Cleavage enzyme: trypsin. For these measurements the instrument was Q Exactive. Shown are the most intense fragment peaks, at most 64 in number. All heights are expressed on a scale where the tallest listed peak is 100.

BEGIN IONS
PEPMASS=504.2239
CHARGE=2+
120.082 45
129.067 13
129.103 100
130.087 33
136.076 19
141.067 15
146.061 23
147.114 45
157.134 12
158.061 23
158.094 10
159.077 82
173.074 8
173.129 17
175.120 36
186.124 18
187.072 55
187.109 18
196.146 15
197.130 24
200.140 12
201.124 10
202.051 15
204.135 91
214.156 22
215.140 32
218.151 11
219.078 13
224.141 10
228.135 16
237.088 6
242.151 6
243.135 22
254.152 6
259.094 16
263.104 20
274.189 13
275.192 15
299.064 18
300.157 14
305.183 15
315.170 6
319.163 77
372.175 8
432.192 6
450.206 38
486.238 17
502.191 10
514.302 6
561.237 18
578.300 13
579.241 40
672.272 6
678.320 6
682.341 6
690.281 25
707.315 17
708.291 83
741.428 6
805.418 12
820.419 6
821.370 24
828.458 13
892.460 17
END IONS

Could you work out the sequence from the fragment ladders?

Precursor neutral mass is 1006.433 Da (m/z 504.2239, charge state 2+).

y ladder, read from the C-terminal end, beginning with water plus a proton (19.018):
y1 147.114: +128.096 = K
y2 204.135: +57.021 = G
y3 319.163: +115.028 = a gap consistent with D
y4 450.206: +131.043 = M
y5 579.241: +129.035 = E
y6 708.291: +129.050 = E
y7 821.370: +113.079 = L/I
From the end of the y ladder to the whole peptide (MH+): 186.07 = a mass that would fit W, or A + D, or E + G

From the N-terminus, the b series, with one proton (1.007) as its origin:
b(n) 187.072: +186.065 = a mass that would fit W, or A + D, or E + G
b(n) 300.157: +113.085 = L/I

So far the sequence reads <gap 186.065>LEEM<gap 115.028>GK, with masses in place of the unread parts. Each L may be isoleucine.

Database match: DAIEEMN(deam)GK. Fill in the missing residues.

DA weighs 186.064, for the gap of 186.065.
N(deam) weighs 115.027, for the gap of 115.028.
The peptide's calculated mass is 1006.428 Da.

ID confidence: 0.99
Fragment assignments:
147.114: y1 +K
204.135: y2 +G
319.163: y3 +N(deam)
450.206: y4 +M
579.241: y5 +E
708.291: y6 +E
821.370: y7 +I
187.072: b2 +DA
300.157: b3 +I
129.103: y1-H2O
130.087: y1-NH3
186.124: y2-H2O
187.109: y2-NH3
432.192: y4-H2O
561.237: y5-H2O
690.281: y6-H2O
159.077: a2
215.140: IE-CO internal
243.135: IE internal
259.094: EE internal